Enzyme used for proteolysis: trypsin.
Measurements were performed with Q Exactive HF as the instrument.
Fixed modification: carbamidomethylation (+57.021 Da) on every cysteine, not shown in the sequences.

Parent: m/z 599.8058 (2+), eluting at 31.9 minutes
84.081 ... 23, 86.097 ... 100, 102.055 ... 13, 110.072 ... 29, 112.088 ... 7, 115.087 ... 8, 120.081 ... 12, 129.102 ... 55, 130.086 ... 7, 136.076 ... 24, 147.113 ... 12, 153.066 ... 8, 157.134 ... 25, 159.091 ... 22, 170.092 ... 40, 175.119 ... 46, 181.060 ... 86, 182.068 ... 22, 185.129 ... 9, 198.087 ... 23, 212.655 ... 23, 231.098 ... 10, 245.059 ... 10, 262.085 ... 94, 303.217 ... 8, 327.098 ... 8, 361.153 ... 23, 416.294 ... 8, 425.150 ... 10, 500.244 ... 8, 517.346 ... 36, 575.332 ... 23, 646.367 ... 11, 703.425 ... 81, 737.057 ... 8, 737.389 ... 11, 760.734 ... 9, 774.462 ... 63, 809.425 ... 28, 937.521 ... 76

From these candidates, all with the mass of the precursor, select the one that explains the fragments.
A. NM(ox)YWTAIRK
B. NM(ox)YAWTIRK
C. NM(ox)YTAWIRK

B - NM(ox)YAWTIRK.

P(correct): 99%
Fragment assignments: 147.113 y1 | 303.217 y2 | 416.294 y3 | 517.346 y4 | 703.425 y5 | 774.462 y6 | 937.521 y7 | 262.085 b2 | 425.150 b3 | 129.102 y1-H2O | 130.086 y1-NH3 | 198.087 b2-CH4SO | 245.059 b2-NH3 | 361.153 b3-CH4SO | 84.081 immonium K-NH3 | 86.097 immonium L/I | 112.088 immonium R-NH3 | 136.076 immonium Y | 159.091 immonium W